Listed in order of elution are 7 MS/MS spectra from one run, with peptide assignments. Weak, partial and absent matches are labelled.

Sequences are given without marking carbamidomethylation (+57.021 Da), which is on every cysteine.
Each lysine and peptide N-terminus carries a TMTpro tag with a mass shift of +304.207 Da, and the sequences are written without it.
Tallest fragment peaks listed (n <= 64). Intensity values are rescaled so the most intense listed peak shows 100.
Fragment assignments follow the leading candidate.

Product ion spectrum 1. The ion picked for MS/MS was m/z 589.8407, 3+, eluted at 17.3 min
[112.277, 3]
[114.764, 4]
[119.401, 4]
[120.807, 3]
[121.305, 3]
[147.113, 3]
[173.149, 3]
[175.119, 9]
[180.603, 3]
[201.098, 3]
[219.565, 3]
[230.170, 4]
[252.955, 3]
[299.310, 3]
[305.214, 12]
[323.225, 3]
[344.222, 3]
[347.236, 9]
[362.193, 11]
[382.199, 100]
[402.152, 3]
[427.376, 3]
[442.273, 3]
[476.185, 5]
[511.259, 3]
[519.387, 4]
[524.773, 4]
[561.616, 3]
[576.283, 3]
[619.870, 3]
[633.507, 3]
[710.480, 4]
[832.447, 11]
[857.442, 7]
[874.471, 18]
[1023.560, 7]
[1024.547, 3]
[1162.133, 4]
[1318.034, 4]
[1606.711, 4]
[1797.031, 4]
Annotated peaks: nothing assigned
Putative peptide: no confident match

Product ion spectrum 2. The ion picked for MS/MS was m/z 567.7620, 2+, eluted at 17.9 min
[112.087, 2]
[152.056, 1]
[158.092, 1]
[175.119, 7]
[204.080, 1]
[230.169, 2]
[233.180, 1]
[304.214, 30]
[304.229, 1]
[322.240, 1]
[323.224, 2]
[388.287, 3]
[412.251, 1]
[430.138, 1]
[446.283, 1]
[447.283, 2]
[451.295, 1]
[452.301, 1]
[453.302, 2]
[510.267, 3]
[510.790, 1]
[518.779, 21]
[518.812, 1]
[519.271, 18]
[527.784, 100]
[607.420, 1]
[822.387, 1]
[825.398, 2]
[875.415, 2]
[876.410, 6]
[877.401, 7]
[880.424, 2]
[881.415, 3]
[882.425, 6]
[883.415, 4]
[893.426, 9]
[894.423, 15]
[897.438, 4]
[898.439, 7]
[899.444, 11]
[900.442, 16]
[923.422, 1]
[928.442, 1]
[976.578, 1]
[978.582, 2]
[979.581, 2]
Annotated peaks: nothing assigned
Putative peptide: no peptide assigned

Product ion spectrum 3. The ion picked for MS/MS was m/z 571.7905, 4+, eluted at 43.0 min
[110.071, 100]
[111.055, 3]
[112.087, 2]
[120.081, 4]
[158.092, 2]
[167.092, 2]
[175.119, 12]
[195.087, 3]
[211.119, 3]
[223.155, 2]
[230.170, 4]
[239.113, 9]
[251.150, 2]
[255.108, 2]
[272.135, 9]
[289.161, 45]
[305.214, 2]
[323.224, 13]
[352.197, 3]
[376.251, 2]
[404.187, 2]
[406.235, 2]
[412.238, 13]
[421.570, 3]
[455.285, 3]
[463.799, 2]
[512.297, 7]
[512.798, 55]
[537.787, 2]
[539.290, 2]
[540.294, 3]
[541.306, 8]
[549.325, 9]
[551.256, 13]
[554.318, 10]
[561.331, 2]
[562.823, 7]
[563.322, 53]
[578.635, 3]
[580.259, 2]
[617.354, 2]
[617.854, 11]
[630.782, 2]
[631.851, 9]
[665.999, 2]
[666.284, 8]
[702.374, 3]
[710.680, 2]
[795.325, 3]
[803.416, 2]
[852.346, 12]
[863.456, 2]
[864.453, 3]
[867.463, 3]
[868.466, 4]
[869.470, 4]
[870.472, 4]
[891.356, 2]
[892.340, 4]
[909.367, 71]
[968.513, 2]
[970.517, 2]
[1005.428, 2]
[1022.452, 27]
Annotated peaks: nothing assigned
Putative peptide: no peptide assigned

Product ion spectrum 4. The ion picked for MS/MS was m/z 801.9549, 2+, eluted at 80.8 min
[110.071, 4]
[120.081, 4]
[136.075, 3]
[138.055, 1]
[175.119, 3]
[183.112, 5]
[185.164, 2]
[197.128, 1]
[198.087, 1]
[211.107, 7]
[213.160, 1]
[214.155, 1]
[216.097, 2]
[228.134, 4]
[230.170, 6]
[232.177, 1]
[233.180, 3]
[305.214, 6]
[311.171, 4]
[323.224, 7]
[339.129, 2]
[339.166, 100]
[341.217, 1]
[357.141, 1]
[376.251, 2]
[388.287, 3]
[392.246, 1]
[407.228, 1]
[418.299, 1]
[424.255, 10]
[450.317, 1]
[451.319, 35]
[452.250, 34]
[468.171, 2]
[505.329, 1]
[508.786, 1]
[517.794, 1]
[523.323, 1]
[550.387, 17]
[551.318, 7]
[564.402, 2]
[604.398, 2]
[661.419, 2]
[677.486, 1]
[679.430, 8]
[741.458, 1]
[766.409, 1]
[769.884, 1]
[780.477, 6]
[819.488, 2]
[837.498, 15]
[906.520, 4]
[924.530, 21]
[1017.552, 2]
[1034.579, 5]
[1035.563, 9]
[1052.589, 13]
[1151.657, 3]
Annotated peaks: nothing assigned
Putative peptide: unknown

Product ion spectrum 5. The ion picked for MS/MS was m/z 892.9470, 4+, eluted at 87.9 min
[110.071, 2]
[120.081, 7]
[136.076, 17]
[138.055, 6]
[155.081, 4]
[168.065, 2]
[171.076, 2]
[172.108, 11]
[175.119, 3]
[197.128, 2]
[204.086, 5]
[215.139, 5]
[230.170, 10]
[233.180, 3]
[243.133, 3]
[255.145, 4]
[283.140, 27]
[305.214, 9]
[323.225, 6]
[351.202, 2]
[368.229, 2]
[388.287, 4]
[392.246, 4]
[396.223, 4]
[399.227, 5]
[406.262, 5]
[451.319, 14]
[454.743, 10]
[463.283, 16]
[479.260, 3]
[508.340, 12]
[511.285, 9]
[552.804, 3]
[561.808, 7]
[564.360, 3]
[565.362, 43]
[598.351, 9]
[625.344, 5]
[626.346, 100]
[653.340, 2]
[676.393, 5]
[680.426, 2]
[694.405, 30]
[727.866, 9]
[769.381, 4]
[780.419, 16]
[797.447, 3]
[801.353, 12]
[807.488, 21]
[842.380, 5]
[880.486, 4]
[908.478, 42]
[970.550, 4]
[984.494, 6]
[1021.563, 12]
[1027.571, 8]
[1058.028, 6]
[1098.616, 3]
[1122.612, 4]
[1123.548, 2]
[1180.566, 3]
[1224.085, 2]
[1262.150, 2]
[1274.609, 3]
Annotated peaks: nothing assigned
Putative peptide: unknown

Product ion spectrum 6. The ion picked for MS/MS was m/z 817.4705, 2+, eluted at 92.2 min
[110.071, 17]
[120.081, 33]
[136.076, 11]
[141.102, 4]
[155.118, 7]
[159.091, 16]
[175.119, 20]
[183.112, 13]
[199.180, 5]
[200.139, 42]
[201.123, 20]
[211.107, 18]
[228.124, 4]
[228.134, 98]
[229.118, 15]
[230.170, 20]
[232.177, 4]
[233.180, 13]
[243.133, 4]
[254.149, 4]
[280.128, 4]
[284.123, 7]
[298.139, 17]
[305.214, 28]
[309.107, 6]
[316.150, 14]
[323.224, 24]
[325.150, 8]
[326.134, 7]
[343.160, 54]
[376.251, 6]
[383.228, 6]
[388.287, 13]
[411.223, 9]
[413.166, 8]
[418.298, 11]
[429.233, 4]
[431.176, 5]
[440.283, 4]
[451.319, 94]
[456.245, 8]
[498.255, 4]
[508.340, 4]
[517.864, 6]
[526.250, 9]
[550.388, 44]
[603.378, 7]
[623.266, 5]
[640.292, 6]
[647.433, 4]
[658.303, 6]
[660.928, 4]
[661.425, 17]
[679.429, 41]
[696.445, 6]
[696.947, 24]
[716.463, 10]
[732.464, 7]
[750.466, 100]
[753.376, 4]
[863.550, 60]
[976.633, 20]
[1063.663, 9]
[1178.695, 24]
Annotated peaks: nothing assigned
Putative peptide: no confident match

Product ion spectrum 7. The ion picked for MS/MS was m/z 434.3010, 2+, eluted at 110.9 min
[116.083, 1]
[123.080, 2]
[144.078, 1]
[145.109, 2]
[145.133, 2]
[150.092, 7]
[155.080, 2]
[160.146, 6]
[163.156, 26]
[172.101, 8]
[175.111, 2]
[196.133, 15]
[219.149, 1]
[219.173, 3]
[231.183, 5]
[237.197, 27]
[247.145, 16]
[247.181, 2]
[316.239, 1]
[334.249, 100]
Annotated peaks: nothing assigned
Putative peptide: unidentified

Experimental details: Sample: Homo sapiens. Protease: trypsin. MS/MS on Orbitrap Exploris 480, fragmentation by HCD.